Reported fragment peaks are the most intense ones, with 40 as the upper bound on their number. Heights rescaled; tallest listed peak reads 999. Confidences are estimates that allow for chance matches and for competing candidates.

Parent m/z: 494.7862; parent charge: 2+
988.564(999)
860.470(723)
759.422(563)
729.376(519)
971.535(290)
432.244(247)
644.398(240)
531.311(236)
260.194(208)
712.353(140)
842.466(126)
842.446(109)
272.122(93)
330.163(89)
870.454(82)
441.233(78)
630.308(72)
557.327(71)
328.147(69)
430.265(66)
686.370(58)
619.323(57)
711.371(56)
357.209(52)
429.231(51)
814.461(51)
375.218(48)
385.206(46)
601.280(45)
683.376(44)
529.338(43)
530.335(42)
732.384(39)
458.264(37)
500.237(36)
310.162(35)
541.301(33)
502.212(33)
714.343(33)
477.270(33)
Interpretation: KTDLVGDLK
Confidence: high, 99%
Elemental formula: C43H77N11O15; Mass error: -2.2 ppm; Share of listed intensity explained: 81%; Bonds covered: 7 of 8; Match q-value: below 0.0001; Protein match: Methionine adenosyltransferase (metK, A0A0H3C5U2); Protein positions: 396-404; Neutral mass: 987.558 Da
Peaks accounted for:
988.564(999) (precursor)
860.470(723) (y8)
759.422(563) (y7)
729.376(519) (b7)
971.535(290) (none)
432.244(247) (y4)
644.398(240) (y6)
531.311(236) (y5)
260.194(208) (y2)
712.353(140) (b7-NH3)
842.466(126) (b8)
842.446(109) (none)
272.122(93) (int. VGD)
330.163(89) (int. TDL)
870.454(82) (none)
441.233(78) (b4-NH3)
630.308(72) (none)
557.327(71) (b5)
328.147(69) (b3-NH3)
430.265(66) (a4)
686.370(58) (none)
619.323(57) (none)
711.371(56) (b7-H2O)
357.209(52) (y3-H2O)
429.231(51) (int. TDLV)
814.461(51) (a8)
375.218(48) (none)
385.206(46) (int. DLVG)
601.280(45) (none)
683.376(44) (none)
529.338(43) (none)
530.335(42) (none)
732.384(39) (none)
458.264(37) (b4)
500.237(36) (none)
310.162(35) (none)
541.301(33) (none)
502.212(33) (none)
714.343(33) (none)
477.270(33) (none)

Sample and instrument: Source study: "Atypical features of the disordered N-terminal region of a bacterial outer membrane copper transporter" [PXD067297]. The sample was prepared from Caulobacter vibrioides NA1000. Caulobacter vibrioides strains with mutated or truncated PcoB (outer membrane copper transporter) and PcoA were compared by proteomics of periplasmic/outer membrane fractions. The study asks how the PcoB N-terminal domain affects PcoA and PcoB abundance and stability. The sample: strain: NA1000; medium: PYE. The digestion used trypsin. The data come from timsTOF Pro.